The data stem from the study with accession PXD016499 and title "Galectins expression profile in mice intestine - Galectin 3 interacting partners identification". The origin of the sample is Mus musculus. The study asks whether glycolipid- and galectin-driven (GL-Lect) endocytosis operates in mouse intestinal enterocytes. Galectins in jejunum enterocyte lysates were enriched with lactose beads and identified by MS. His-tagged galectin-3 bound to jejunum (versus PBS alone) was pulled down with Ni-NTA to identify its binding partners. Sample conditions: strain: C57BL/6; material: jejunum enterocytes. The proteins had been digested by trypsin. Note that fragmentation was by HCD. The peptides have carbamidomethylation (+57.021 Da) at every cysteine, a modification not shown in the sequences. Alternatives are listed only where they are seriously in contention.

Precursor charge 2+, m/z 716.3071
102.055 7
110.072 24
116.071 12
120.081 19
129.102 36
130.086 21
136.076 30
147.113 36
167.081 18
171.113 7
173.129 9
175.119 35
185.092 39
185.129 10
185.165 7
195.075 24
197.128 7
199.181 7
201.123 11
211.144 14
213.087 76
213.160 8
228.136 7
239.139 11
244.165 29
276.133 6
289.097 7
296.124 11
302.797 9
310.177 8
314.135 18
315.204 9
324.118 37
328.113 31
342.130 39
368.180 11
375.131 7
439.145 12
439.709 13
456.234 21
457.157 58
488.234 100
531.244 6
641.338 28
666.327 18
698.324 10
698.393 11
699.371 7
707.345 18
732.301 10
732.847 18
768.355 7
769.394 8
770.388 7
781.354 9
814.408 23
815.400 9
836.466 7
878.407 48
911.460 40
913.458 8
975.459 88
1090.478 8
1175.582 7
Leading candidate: [+26.0157]-EGEDPPDGFM[+15.9949]APK - 0.80
Peak assignments: 147.113 is y1, 244.165 is y2, 315.204 is y3, 666.327 is y6, 781.354 is y7, 878.407 is y8, 439.709 is y8++, 975.459 is y9, 488.234 is y9++, 1090.478 is y10, 213.087 is b2, 342.130 is b3, 457.157 is b4, 129.102 is y1-H2O, 130.086 is y1-NH3, 814.408 is y8-CH4SO, 911.460 is y9-CH4SO, 456.234 is y9-CH4SO++, 195.075 is b2-H2O, 324.118 is b3-H2O, 439.145 is b4-H2O, 185.092 is a2, 314.135 is a3, 102.055 is immonium E, 120.081 is immonium F